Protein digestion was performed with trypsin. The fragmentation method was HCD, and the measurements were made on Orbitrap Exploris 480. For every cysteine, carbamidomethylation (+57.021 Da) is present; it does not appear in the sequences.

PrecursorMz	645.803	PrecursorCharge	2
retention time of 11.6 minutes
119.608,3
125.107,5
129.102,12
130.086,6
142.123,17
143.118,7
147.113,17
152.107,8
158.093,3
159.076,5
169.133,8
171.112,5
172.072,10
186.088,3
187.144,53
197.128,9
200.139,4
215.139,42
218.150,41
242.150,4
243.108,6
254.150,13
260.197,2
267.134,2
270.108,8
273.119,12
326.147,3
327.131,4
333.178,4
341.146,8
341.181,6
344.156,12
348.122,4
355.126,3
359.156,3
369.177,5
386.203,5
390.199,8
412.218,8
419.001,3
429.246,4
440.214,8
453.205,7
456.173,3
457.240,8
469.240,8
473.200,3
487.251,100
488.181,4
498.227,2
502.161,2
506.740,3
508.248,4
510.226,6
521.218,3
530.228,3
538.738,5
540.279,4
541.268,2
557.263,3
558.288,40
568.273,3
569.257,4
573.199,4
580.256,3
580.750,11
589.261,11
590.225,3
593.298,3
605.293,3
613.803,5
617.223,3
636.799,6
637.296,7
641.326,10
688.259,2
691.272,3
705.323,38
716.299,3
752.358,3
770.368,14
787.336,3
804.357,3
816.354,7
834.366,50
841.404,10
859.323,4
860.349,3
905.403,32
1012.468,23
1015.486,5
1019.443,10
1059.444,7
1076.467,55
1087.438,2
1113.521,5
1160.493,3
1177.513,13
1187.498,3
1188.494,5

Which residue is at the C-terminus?
K (lysine).

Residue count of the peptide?
Number of residues: 13.

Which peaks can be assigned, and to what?
147.113 [y1] | 218.150 [y2] | 333.178 [y3] | 390.199 [y4] | 487.251 [y5] | 558.288 [y6] | 705.323 [y7] | 834.366 [y8] | 905.403 [y9] | 453.205 [y9 2+] | 1019.443 [y10] | 510.226 [y10 2+] | 1076.467 [y11] | 538.738 [y11 2+] | 1177.513 [y12] | 589.261 [y12 2+] | 215.139 [b2] | 386.203 [b4] | 457.240 [b5] | 804.357 [b8] | 129.102 [y1-H2O] | 130.086 [y1-NH3] | 200.139 [y2-H2O] | 469.240 [y5-H2O] | 540.279 [y6-H2O] | 641.326 [y7-CH4SO] | 344.156 [y7-H2O 2+] | 770.368 [y8-CH4SO] | 816.354 [y8-H2O] | 841.404 [y9-CH4SO] | 1012.468 [y11-CH4SO] | 1059.444 [y11-NH3] | 506.740 [y11-CH4SO 2+] | 530.228 [y11-NH3 2+] | 1113.521 [y12-CH4SO] | 1160.493 [y12-NH3] | 557.263 [y12-CH4SO 2+] | 580.256 [y12-H2O 2+] | 580.750 [y12-NH3 2+] | 197.128 [b2-H2O] | 254.150 [b3-H2O] | 369.177 [b4-NH3] | 440.214 [b5-NH3] | 568.273 [b6-H2O] | 569.257 [b6-NH3] | 787.336 [b8-NH3] | 187.144 [a2] | 429.246 [a5] | 613.803 [precursor-CH4SO 2+] | 636.799 [precursor-H2O 2+] | 637.296 [precursor-NH3 2+] | 158.093 [NA-CO internal] | 159.076 [TG internal] | 172.072 [GN internal] | 186.088 [NA internal] | 243.108 [GNA internal] | 270.108 [PGD internal] | 273.119 [TGN internal] | 341.146 [APGD internal] | 348.122 [AEM(+15.99) internal]

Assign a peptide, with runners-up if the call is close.
1) LTGNAEM(+15.99)APGDAK (99%)

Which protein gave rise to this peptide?
Large ribosomal subunit protein bL35 (rpmI, A0A2A2UGL2, Streptomyces albidoflavus), residues 44 to 56.

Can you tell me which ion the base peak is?
m/z 487.251 = y5; the last 5 residues (PGDAK), charge 1+.

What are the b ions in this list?
b2, b4, b5 and b8.

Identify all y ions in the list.
y1, y2, y3, y4, y5, y6, y7, y8, y9, y10, y11 and y12.